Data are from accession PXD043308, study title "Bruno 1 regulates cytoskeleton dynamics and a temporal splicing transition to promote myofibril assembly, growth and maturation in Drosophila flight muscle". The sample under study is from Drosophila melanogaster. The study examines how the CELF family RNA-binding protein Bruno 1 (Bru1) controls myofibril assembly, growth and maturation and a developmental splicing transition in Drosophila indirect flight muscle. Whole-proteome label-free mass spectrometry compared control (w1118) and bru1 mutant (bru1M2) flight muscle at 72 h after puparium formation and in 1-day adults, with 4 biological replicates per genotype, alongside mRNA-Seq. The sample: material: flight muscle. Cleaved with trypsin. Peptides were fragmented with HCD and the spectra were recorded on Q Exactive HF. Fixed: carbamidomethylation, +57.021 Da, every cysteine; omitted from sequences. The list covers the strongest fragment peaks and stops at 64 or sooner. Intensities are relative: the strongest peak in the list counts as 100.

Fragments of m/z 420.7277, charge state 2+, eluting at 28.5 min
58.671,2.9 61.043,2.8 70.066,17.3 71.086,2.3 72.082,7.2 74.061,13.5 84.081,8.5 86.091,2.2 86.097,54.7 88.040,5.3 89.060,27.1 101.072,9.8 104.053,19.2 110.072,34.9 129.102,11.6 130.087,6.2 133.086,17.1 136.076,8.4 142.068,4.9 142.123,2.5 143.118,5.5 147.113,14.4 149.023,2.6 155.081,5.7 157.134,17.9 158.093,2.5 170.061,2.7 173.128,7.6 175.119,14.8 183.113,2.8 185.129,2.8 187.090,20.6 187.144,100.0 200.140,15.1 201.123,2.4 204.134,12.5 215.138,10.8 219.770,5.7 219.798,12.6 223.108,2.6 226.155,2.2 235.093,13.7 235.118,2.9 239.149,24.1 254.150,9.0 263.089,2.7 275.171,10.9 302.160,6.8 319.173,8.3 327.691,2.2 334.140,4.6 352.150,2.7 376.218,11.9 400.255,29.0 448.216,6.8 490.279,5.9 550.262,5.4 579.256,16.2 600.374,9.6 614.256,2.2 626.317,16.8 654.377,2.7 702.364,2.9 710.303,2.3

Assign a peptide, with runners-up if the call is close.
* TISYTAGK (prob. 0.98)

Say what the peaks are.
74.061	a1
84.081	imm(K-NH3)
86.097	imm(L/I)
129.102	y1-H2O
130.087	y1-NH3
136.076	imm(Y)
147.113	y1
187.144	a2
204.134	y2
215.138	b2
275.171	y3
334.140	SYT-H2O internal
352.150	SYT internal
376.218	y4
626.317	y6

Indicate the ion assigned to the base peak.
The peak at m/z 187.144 comes from a2, that is, the first 2 residues (TI), charge 1+, minus CO.